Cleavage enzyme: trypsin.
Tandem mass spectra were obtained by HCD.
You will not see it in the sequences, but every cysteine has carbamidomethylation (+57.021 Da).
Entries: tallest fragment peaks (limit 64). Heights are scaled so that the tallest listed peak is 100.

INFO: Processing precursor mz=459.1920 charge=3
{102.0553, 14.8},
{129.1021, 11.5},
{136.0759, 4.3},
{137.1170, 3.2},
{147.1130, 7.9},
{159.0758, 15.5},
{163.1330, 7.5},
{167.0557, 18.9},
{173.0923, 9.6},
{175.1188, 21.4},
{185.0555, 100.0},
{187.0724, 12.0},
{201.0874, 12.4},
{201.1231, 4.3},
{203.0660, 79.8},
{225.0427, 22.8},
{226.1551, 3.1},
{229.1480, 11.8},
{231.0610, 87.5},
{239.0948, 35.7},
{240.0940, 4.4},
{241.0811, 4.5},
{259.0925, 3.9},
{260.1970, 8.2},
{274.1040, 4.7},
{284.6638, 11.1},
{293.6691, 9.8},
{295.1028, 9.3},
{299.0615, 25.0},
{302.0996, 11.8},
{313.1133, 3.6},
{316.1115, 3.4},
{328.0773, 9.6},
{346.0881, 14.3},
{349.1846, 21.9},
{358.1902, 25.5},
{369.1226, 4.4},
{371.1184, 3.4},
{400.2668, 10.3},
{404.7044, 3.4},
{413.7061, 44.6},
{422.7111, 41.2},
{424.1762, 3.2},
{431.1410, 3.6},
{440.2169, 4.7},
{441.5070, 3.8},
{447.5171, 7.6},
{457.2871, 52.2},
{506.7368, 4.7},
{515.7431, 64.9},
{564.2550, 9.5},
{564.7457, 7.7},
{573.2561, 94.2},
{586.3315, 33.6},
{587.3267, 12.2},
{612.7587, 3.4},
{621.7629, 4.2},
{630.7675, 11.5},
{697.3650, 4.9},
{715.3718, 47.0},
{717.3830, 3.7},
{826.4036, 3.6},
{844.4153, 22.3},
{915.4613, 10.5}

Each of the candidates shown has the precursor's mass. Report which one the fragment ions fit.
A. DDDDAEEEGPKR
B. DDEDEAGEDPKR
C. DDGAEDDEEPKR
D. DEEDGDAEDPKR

Option A: DDDDAEEEGPKR. Per candidate, the matched b and y ions number 15 for A, 5 for B, 5 for C and 5 for D.

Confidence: 0.99
What each peak is: 102.0553 -> imm. E; 159.0758 -> int. DA-CO; 173.0923 -> int. AE-CO; 175.1188 -> y1; 187.0724 -> int. DA; 201.0874 -> int. AE; 203.0660 -> a2; 226.1551 -> int. PK; 229.1480 -> y4^2; 231.0610 -> b2; 241.0811 -> int. EE-H2O; 259.0925 -> int. EE; 284.6638 -> y5-H2O^2; 293.6691 -> y5^2; 302.0996 -> int. DDA; 316.1115 -> int. DAE; 328.0773 -> b3-H2O; 346.0881 -> b3; 349.1846 -> y6-H2O^2; 358.1902 -> y6^2; 400.2668 -> y3; 413.7061 -> y7-H2O^2; 422.7111 -> y7^2; 431.1410 -> int. DDAE; 457.2871 -> y4; 506.7368 -> y9-H2O^2; 515.7431 -> y9^2; 564.2550 -> y10-H2O^2; 564.7457 -> y10-NH3^2; 573.2561 -> y10^2; 586.3315 -> y5; 621.7629 -> y11-H2O^2; 630.7675 -> y11^2; 697.3650 -> y6-H2O; 715.3718 -> y6; 826.4036 -> y7-H2O; 844.4153 -> y7